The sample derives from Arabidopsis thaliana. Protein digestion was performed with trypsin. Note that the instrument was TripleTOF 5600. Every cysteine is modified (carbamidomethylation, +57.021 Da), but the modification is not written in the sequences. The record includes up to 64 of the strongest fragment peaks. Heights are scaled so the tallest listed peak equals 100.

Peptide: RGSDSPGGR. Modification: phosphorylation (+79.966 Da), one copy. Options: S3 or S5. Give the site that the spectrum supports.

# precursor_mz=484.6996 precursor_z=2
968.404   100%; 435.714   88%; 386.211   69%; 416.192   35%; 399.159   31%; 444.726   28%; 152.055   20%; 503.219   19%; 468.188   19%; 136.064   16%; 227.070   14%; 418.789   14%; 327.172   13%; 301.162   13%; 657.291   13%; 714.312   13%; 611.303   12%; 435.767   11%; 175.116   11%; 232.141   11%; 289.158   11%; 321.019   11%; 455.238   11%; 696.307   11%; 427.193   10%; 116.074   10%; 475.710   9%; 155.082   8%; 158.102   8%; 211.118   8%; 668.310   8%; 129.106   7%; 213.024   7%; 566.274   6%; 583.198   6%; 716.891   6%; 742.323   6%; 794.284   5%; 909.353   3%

Evidence: b3 at 301.162 and b4 at 416.192. Fits S5. Does not fit S3. The peptide is RGSDS(+79.97)PGGR, with the modification on S5.

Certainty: 0.99
Fragment assignments:
155.082 → int. PG
175.116 → y1
232.141 → y2
289.158 → y3
301.162 → b3
386.211 → y4
399.159 → b4-17
416.192 → b4
435.714 → precursor-98^2
455.238 → y5-98
583.198 → b5
657.291 → y7-98
696.307 → b8-98
714.312 → y8-98
794.284 → b8